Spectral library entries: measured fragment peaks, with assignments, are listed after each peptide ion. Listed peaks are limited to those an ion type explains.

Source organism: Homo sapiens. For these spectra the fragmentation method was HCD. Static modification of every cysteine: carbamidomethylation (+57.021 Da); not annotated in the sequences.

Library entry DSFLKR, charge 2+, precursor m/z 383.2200
<pre>
112.088|1.55 immonium R-NH3
120.082|86.47 immonium F
158.094|2.51 y1-NH3
175.073|39.28 a2
175.121|49.68 y1
185.057|2.17 b2-H2O
203.068|18.24 b2
207.115|25.63 SF-CO internal
235.109|5.40 SF internal
242.187|2.17 LK internal
282.189|59.08 y4^2+
286.189|7.89 y2-NH3
303.216|45.63 y2
316.701|7.12 y5-H2O^2+
325.706|66.02 y5^2+
332.127|19.75 b3-H2O
350.137|2.69 b3
374.215|23.51 prec-H2O^2+
399.276|6.50 y3-NH3
416.302|100.00 y3
546.346|6.10 y4-NH3
563.372|75.98 y4
632.398|2.23 y5-H2O
650.406|12.18 y5
</pre>
Certainty: high, 95%

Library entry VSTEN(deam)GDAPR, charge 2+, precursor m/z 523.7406
<pre>
102.055|22.75 immonium E
158.092|3.15 y1-NH3
159.076|21.07 DA-CO internal
159.113|29.96 a2
161.092|4.55 ST-CO internal
169.097|10.20 b2-H2O
171.076|12.14 ST-H2O internal
175.119|18.32 y1
187.071|13.55 DA internal
187.108|21.48 b2
189.087|6.90 ST internal
203.102|28.86 TE-CO internal
213.087|12.57 TE-H2O internal
217.080|3.97 EN(deam)-CO internal
227.066|5.79 EN(deam)-H2O internal
231.097|17.88 TE internal
245.076|3.35 EN(deam) internal
255.144|12.05 y2-NH3
270.145|15.58 b3-H2O
272.171|18.84 y2
284.087|3.56 EN(deam)G-H2O internal
302.097|3.19 EN(deam)G internal
343.208|58.01 y3
421.685|8.56 y8-H2O^2+
458.236|6.97 y4
515.257|44.58 y5
612.268|5.10 y6-H2O
613.260|6.56 y6-NH3
630.283|100.00 y6
741.314|9.77 y7-H2O
759.326|35.16 y7
860.373|30.35 y8
947.407|28.74 y9
</pre>
Certainty: very high, 99%

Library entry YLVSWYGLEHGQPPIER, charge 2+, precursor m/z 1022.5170
<pre>
159.092|26.29 immonium W
171.112|7.69 GL internal
175.119|39.38 y1
187.108|6.37 VS internal
195.088|6.81 HG internal
226.118|7.56 QP internal
249.161|51.71 a2
274.120|11.02 SW internal
277.154|40.97 b2
514.296|11.75 y4
594.325|11.91 y5-NH3
611.351|100.00 y5
796.425|46.04 y7
933.477|77.00 y8
1062.547|11.41 y9
1175.622|12.37 y10
1232.640|51.76 y11
1395.707|34.50 y12
1668.802|13.44 y14
</pre>
Certainty: very high, 99%

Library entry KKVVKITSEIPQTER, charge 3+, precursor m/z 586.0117
<pre>
129.102|19.54 b2^2+
171.076|1.32 TS-H2O internal
175.119|9.91 y1
189.087|1.57 TS internal
215.139|1.42 IT internal
217.081|1.74 SE internal
226.117|6.38 PQ internal
228.169|1.37 b4^2+
231.097|1.50 TE internal
307.150|4.13 y5-NH3^2+
315.663|40.99 y5^2+
405.209|7.00 y3
498.308|4.35 b9-H2O^2+
498.812|4.54 b9-NH3^2+
507.313|5.00 b9^2+
533.262|6.81 y4
554.851|4.09 b10-H2O^2+
563.858|1.39 b10^2+
580.005|4.68 prec-H2O^3+
612.314|1.72 y5-H2O
613.296|3.21 y5-NH3
630.319|100.00 y5
743.398|6.98 y6
805.462|1.86 y14-H2O^2+
872.458|1.75 y7
959.478|5.36 y8
995.610|6.98 b9-H2O
1013.622|6.99 b9
1060.525|5.77 y9
1126.708|1.69 b10
1173.603|1.73 y10
</pre>
Certainty: very high, 99%

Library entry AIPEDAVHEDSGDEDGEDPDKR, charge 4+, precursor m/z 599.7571
<pre>
110.072|15.00 immonium H
143.597|7.51 y2-NH3^2+
152.110|1.87 y2^2+
157.133|66.02 a2
159.076|1.99 DA-CO internal
173.056|2.70 GD internal
175.119|21.58 y1
185.128|15.66 b2
187.071|8.11 DA internal
199.108|18.81 PE-CO internal
213.088|9.06 DP internal
227.066|4.44 ED-H2O internal
227.102|13.95 PE internal
245.076|5.92 ED internal
258.150|36.43 y4^2+
260.087|2.57 DSG internal
267.108|5.92 HE internal
284.089|4.49 GDE-H2O internal
285.203|2.19 y2-H2O
302.098|7.24 GDE internal
303.214|100.00 y2
315.663|14.04 y5^2+
328.113|2.92 DPD internal
342.129|20.76 PED internal
364.124|1.97 HED-H2O internal
382.136|2.60 HED internal
408.695|16.60 y7^2+
413.168|14.00 PEDA internal
417.123|4.37 GDED internal
418.241|6.70 y3
512.234|6.12 PEDAV internal
515.293|60.25 y4
521.726|4.86 y9-H2O^2+
530.730|2.66 y9^2+
553.726|17.76 y20^4+
553.980|13.20 y20^4+ isotope
567.560|2.31 y15^3+
567.894|2.69 y15^3+ isotope
630.319|14.53 y5
649.293|7.95 PEDAVH internal
662.601|2.85 y18^3+
662.938|4.65 y18^3+ isotope
705.620|2.48 y19^3+
705.954|5.97 y19^3+ isotope
717.784|6.51 y13^2+
737.971|6.22 y20^3+
782.305|5.09 y14^2+
816.382|15.11 y7
850.834|7.79 y15^2+
927.365|1.83 y17-NH3^2+
931.414|7.89 y8
1042.438|2.30 y9-H2O
</pre>
Certainty: very high, 99%